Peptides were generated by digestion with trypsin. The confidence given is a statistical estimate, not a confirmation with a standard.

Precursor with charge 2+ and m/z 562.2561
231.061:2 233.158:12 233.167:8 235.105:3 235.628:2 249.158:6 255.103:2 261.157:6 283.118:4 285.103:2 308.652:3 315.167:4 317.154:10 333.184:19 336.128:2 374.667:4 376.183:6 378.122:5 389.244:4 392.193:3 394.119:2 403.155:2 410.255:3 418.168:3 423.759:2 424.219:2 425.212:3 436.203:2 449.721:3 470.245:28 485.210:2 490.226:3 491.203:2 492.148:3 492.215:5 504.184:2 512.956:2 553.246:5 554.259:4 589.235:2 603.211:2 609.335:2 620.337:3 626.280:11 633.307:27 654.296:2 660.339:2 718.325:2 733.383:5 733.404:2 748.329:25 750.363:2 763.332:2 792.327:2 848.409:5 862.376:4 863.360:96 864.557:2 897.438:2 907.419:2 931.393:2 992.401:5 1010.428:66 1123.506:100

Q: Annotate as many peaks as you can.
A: 1123.506 (prec), 863.360 (y7), 1010.428 (y8), 470.245 (y4), 633.307 (y5), 748.329 (y6), 333.184 (y3), 317.154 (y5²⁺), 233.167 (a2), 261.157 (b2), 376.183 (b3), 992.401 (y8-H2O), 553.246 (prec-H2O²⁺), 862.376 (b7), 374.667 (y6²⁺), 231.061 (internal DD), 491.203 (b4), 394.119 (internal DDY), 235.628 (y4²⁺), 931.393 (b8-H2O)

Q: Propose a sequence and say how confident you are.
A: LFDDYHASR (prob. 99%)